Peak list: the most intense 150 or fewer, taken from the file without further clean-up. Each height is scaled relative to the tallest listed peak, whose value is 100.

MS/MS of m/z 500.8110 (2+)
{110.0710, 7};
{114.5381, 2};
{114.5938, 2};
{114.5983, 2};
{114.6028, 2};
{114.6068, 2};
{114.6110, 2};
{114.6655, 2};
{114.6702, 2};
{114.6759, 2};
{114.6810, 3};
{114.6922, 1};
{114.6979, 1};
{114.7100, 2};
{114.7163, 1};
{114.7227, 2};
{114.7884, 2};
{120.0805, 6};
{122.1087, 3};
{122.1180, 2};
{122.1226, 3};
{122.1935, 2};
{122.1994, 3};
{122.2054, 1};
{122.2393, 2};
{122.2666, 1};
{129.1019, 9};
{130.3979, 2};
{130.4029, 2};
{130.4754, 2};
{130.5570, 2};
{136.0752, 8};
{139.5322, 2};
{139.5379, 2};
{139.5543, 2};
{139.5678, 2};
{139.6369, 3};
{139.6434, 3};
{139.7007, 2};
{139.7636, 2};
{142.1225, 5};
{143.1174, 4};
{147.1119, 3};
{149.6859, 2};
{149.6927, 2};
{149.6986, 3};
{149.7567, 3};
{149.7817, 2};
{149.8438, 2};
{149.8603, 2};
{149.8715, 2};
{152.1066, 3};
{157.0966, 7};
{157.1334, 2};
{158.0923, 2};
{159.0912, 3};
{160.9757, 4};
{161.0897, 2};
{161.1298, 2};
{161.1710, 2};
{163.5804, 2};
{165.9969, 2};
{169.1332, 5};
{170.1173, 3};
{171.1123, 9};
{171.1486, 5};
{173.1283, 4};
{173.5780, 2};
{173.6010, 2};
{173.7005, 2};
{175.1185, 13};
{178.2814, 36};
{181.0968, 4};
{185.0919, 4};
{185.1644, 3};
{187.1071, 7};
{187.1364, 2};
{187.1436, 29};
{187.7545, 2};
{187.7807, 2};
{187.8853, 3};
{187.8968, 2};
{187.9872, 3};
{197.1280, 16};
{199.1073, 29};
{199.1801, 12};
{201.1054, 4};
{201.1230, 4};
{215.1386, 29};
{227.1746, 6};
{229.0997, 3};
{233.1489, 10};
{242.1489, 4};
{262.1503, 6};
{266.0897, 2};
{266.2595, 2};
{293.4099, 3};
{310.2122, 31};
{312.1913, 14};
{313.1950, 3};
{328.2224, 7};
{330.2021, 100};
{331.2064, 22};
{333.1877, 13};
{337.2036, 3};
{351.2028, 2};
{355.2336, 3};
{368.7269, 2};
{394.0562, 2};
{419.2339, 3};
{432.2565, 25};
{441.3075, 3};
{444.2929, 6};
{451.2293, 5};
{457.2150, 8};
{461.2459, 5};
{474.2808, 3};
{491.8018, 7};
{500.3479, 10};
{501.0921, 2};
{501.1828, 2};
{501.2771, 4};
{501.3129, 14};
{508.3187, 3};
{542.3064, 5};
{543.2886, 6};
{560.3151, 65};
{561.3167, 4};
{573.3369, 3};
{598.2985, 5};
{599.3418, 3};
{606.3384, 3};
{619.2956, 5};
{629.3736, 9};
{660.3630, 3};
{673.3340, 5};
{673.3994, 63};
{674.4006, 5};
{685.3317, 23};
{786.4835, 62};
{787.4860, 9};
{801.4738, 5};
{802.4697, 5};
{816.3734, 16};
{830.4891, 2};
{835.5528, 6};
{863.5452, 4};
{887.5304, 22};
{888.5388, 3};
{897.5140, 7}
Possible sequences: {"LTLLQVASR": "99%"}
Formula: C44H81N13O13
Calculated mass: 999.6077 Da
Bonds covered: 8 of 8
Protein: Chromosome-associated kinesin KIF4A (KIF4A, O95239)
Position in protein: 994-1002
Taxon: Homo sapiens
Order taken from the database: none
Fragment assignments:
143.12 → VA-CO internal
158.09 → y1-NH3
171.11 → VA internal
175.12 → y1
187.14 → a2
197.13 → b2-H2O
199.18 → LL-CO internal
215.14 → b2
227.17 → LL internal
242.15 → LQ internal
262.15 → y2
310.21 → b3-H2O
328.22 → b3
333.19 → y3
337.20 → y6²⁺
355.23 → LLQ internal
432.26 → y4
441.31 → b4
491.80 → precursor-H2O²⁺
542.31 → y5-H2O
543.29 → y5-NH3
560.32 → y5
561.32 → y5 iso1
673.40 → y6
674.40 → y6 iso1
786.48 → y7
787.49 → y7 iso1
887.53 → y8
888.54 → y8 iso1

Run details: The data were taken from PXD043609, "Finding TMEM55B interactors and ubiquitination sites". Sample from Homo sapiens. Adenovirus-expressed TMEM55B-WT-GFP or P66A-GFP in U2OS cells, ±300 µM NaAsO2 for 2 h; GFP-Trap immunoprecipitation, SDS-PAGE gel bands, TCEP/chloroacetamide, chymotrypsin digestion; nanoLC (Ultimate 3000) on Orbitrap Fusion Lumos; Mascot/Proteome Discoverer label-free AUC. Experimental condition: strain: U2OS; material: cells; genotype: overexpression of TMEM55B-GFP; extract: GFP immunoprecipitation, gel bands. Acquired on Orbitrap Fusion Lumos with HCD.